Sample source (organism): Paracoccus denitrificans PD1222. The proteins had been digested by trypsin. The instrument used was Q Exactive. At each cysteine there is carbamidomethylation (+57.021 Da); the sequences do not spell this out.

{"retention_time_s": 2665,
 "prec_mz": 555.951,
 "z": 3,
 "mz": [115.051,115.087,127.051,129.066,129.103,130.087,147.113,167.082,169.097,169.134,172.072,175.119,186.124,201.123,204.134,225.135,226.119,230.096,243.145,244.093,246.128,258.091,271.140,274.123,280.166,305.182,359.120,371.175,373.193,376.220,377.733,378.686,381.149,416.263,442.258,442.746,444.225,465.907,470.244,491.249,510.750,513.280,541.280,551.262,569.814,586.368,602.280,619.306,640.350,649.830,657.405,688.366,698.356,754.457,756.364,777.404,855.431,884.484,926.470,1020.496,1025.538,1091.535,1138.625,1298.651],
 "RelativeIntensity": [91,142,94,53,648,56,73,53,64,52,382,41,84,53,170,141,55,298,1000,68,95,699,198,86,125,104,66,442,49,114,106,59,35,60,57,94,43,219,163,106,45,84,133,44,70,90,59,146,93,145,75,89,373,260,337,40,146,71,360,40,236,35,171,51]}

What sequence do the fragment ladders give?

The precursor appears at m/z 555.951 with charge 3+; its neutral mass is 1664.831 Da.

The y-ion series, read from the C-terminus, with a start of 19.018 (water plus a proton):
y1 147.113: +128.095 = K
y2 204.134: +57.021 = G
y3 305.182: +101.048 = T
y4 376.220: +71.038 = A
y5 491.249: +115.029 = D
y6 619.306: +128.057 = Q
y7 756.364: +137.058 = H
y8 855.431: +99.067 = V
y9 926.470: +71.039 = A
y10 1025.538: +99.068 = V
y11 1138.625: +113.087 = L/I
y12 1298.651: +160.026 = C(+57.02)
Remainder from the last y ion to MH+: 367.19 = a gap, not read here

b ions in order from the N-terminus, measured from a proton (1.007):
b? 115.051: +114.044 = a gap consistent with N, or G + G
b? 172.072: +57.021 = G
b? 271.140: +99.068 = V

The complement of y 1298.651 lies 97.05 from b 271.140: P

The steps fix [114.044 Da]GVPCLVAVHQDATGK, where a mass stands for residues that they leave open. Read L as L or I.

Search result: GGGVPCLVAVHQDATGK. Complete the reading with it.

The gap of 114.044 is GG, calculated 114.043.
Total: 1664.830 Da calculated, 1664.831 Da from the precursor.

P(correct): 0.99
Peak annotations: {"b2": 115.051, "y1-H2O": 129.103, "y1-NH3": 130.087, "y1": 147.113, "b3": 172.072, "y2-H2O": 186.124, "y2": 204.134, "a4": 243.145, "y5++": 246.128, "b4": 271.140, "y3": 305.182, "int(PCL)": 371.175, "int(CLV)": 373.193, "y4": 376.220, "y7++": 378.686, "int(HQD)": 381.149, "int(CLVA)": 444.225, "int(VPCL)": 470.244, "y5": 491.249, "int(PCLVA)": 541.280, "y11++": 569.814, "y6-NH3": 602.280, "y6": 619.306, "int(PCLVAV)": 640.350, "y12++": 649.830, "y13++": 698.356, "y7": 756.364, "y8": 855.431, "y9": 926.470, "y10": 1025.538, "y11": 1138.625, "y12": 1298.651}
Probably mixed in: AGDDPAGLAGIR (2+, m/z 556.79): b2 129.066, y1 175.119, b3 244.093, b4 359.120, y4 416.263, y6 586.368, y7 657.405, y8 754.457